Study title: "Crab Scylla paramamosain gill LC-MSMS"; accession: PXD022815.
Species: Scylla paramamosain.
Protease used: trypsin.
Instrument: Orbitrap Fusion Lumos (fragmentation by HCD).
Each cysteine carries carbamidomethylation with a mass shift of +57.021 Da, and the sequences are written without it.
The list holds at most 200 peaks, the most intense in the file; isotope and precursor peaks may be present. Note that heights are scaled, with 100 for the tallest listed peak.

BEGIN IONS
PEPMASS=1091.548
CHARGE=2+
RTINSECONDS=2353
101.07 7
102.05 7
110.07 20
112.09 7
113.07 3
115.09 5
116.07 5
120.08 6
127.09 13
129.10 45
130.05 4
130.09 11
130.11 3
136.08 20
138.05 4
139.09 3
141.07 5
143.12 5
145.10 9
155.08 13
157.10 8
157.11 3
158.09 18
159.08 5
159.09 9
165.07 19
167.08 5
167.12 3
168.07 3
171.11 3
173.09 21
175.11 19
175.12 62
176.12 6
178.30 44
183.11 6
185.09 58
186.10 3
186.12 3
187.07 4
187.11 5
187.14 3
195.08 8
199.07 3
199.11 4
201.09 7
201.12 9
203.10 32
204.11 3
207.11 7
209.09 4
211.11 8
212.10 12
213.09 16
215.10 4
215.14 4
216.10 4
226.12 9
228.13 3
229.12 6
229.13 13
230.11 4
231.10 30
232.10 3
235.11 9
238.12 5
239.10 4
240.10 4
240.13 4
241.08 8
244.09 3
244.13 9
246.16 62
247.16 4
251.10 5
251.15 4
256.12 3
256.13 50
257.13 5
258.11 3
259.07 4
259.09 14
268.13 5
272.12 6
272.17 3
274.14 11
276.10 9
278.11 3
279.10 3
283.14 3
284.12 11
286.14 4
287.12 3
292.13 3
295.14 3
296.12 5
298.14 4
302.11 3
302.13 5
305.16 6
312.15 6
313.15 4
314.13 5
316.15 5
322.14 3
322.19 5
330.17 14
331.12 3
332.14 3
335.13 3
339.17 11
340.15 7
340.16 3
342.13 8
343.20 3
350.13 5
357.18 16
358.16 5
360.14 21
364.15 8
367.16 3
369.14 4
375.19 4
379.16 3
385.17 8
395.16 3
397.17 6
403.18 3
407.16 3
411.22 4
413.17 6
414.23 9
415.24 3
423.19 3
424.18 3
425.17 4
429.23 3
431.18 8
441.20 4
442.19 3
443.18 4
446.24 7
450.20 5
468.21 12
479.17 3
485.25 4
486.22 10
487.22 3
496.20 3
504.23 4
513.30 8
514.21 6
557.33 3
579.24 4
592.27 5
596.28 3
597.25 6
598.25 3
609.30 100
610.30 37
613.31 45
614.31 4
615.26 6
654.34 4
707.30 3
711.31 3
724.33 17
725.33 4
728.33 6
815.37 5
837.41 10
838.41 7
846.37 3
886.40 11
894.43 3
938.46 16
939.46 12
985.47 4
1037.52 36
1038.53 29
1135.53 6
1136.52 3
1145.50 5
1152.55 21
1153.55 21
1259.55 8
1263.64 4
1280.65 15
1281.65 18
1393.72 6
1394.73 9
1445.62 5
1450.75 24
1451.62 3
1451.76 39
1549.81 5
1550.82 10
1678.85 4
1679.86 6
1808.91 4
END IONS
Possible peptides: {"TTATEEVGLKDVTLDYAEAR": "99%"}
Mods: none; Molecular formula: C93H152N24O36; Theoretical neutral mass: 2181.0801 Da; Cleavages seen: 17 of 19; Protein: Basement membrane-specific heparan sulfate proteoglycan core protein (O3P69_003490, A0AAW0UMJ9); Neutral mass: 2181.081 Da; Order not fixed by the main ion series: A17-E18
Interpreted peaks:
- 102.05: imm E
- 112.09: imm R-NH3
- 129.10: internal-VG-CO
- 130.11: internal-VG-CO isotope
- 136.08: imm Y
- 143.12: internal-GL-CO
- 145.10: internal-TA-CO
- 155.08: internal-TA-H2O
- 157.10: internal-VG
- 157.11: y1-H2O
- 158.09: y1-NH3
- 171.11: internal-GL
- 173.09: internal-TA
- 175.11: a2
- 175.12: y1
- 176.12: y1 isotope
- 183.11: internal-VT-H2O
- 185.09: b2-H2O
- 186.10: b2-H2O isotope
- 187.11: internal-DV-CO
- 187.14: internal-TL-CO
- 201.09: internal-AE
- 201.12: internal-VT
- 203.10: b2
- 204.11: b2 isotope
- 207.11: internal-YA-CO
- 211.11: internal-EV-H2O
- 213.09: internal-TE-H2O
- 215.10: internal-DV
- 215.14: internal-TL
- 229.12: internal-EV
- 229.13: y2-NH3
- 231.10: internal-TE
- 232.10: internal-TE isotope
- 235.11: internal-YA
- 241.08: internal-EE-H2O
- 244.13: internal-KD
- 246.16: y2
- 247.16: y2 isotope
- 251.10: internal-DY-CO
- 256.13: b3-H2O
- 257.13: b3-H2O isotope
- 259.09: internal-EE
- 268.13: internal-EVG-H2O
- 272.12: internal-AEA
- 274.14: b3
- 279.10: internal-DY
- 284.12: internal-ATE-H2O
- 286.14: internal-EVG
- 298.14: internal-DVT-H2O
- 302.13: internal-ATE
- 312.15: internal-TLD-H2O
- 316.15: internal-DVT
- 330.17: internal-TLD
- 340.15: internal-EEV-H2O
- 342.13: internal-TEE-H2O
- 343.20: internal-KDV
- 350.13: internal-DYA
- 357.18: b4-H2O
- 358.16: internal-EEV
- 360.14: internal-TEE
- 364.15: internal-YAE
- 375.19: b4
- 403.18: internal-TATE
- 414.23: internal-GLKD
- 415.24: internal-GLKD isotope
- 429.23: internal-DVTL
- 431.18: internal-ATEE
- 446.24: y4
- 479.17: internal-DYAE
- 486.22: b5-H2O
- 487.22: b5-H2O isotope
- 504.23: b5
- 592.27: y5-NH3
- 609.30: y5
- 610.30: y5 isotope
- 615.26: b6-H2O
- 707.30: y6-NH3
- 724.33: y6
- 725.33: y6 isotope
- 837.41: y7
- 838.41: y7 isotope
- 938.46: y8
- 939.46: y8 isotope
- 1037.52: y9
- 1038.53: y9 isotope
- 1135.53: y10-NH3
- 1152.55: y10
- 1153.55: y10 isotope
- 1280.65: y11
- 1281.65: y11 isotope
- 1393.72: y12
- 1394.73: y12 isotope
- 1450.75: y13
- 1451.76: y13 isotope
- 1549.81: y14
- 1678.85: y15
- 1679.86: y15 isotope